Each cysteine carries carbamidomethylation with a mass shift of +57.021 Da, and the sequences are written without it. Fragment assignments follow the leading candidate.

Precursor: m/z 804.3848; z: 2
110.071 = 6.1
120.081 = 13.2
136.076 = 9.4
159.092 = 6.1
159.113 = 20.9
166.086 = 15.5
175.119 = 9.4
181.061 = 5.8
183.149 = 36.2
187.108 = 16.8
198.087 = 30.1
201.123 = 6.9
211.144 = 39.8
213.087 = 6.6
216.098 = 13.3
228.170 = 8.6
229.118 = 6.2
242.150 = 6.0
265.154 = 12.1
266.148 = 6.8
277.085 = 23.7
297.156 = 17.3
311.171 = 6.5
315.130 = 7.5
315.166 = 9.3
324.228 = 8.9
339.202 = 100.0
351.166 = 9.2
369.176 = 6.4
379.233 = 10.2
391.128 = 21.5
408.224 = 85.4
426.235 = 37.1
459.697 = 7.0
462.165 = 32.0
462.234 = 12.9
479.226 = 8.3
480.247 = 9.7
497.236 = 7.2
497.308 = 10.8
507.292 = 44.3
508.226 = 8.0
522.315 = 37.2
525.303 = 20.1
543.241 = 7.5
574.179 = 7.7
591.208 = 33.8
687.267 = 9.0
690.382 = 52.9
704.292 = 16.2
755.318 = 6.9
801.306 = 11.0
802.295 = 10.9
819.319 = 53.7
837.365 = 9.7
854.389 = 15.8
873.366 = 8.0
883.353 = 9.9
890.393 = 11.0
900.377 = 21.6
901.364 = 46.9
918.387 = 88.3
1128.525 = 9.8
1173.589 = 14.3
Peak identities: 120.081 imm F, 166.086 y1, 213.087 b2-64, 265.154 y2, 277.085 b2, 297.156 internal QSV-18, 315.130 internal ENA, 315.166 internal QSV, 339.202 internal PIQ, 391.128 b3, 426.235 internal PIQS, 462.165 b4, 462.234 y4-18, 480.247 y4, 525.303 internal PIQSV, 574.179 b5-17, 591.208 b5, 687.267 b6-17, 690.382 y6, 704.292 b6, 755.318 b7-64, 801.306 b7-18, 802.295 b7-17, 819.319 b7, 854.389 b8-64, 890.393 a8, 900.377 b8-18, 901.364 b8-17, 918.387 b8, 1128.525 b10
Candidate: M(+15.99)ENAELDVPIQSVF
Confidence: near certain
Modifications: oxidation on M1
Intensity explained: 58%
Observed mass: 1606.755 Da
Order taken from the database: M1-E2, P9-I10, Q11-S12

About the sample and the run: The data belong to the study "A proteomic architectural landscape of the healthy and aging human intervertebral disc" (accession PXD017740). The sample under study is from Homo sapiens. The sample: material: intervertebral disc; extract: 4M guanidine hydrochloride extract, tryptic peptides; fraction: high pH reversed-phase fraction 2. The protein sample was treated with trypsin for digestion. Recorded with HCD fragmentation (instrument: Orbitrap Fusion Lumos).